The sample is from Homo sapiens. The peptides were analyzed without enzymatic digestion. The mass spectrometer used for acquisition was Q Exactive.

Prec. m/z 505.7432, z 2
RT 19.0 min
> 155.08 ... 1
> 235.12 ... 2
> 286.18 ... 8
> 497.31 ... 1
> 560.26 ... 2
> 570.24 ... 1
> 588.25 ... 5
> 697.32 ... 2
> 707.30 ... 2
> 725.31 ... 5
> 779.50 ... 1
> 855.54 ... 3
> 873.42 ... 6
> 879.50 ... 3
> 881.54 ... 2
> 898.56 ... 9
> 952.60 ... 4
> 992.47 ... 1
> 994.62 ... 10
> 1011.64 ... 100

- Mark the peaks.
  y3 +PGL = 286.18; y8 = 873.42; b2 +HP = 235.12; b5 +DTH = 588.25; b6 +H = 725.31; b5-H2O = 570.24; b6-H2O = 707.30; a5 = 560.26; a6 = 697.32

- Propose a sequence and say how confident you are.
  #1 HPDTHHPGL (99%)

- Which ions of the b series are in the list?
  b2, b5 and b6.

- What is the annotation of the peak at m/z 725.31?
  m/z 725.31 corresponds to b6, i.e. the first 6 residues (HPDTHH), charge 1+.

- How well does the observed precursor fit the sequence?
  A theoretical m/z of 505.7438 puts the error at -1.1 ppm.